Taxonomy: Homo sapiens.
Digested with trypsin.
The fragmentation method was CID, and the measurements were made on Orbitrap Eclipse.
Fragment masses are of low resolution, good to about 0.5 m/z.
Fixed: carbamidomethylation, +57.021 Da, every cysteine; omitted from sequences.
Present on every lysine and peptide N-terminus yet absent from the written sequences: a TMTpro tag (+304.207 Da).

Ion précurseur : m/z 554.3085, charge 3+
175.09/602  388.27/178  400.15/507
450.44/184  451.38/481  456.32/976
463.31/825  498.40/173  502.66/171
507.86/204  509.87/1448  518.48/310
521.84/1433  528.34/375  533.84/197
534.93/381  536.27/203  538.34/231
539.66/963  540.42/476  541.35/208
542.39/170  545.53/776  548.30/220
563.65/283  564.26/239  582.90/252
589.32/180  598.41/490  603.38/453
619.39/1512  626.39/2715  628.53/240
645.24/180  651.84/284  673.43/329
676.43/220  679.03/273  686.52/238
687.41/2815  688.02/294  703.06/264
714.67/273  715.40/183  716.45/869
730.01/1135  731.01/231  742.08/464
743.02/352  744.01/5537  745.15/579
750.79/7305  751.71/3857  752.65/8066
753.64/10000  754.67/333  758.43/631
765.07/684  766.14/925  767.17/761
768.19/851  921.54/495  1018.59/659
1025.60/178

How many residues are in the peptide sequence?
The peptide is 11 residues long.

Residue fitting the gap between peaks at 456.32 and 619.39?
Gap: 163.07 | Match: tyrosine (Y) | Residue mass: 163.06

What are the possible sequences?
TGYPYRYPALR (99%)

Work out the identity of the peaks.
744.01: b10^2+ | 687.41: b9^2+ | 626.39: b3 | 619.39: y5 | 521.84: b6^2+ | 456.32: y4 | 463.31: b2 | 1018.59: y8-NH3 | 758.43: y6-NH3 | 175.09: y1 | 921.54: y7-NH3 | 598.41: a3 | 603.38: b7^2+ | 518.48: y8^2+ | 651.84: b8^2+ | 628.53: y10^2+

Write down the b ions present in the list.
b2, b3, b6, b7, b8, b9 and b10.

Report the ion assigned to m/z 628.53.
m/z 628.53, ion y10^2+, the last 10 residues (GYPYRYPALR), charge 2+.